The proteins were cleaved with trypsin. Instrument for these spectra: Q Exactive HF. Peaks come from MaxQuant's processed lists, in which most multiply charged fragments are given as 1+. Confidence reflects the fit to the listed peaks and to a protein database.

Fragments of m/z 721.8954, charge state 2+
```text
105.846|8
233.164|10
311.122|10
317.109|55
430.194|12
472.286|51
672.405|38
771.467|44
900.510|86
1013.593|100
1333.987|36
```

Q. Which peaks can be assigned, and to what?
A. 317.109 b3, 430.194 b4, 472.286 y4, 672.405 y6, 771.467 y7, 900.510 y8, 1013.593 y9

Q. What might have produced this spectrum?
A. DSNILEVSIPVTR
Posterior probability: 99%
Could also be: -

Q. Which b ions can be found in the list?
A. b3 and b4.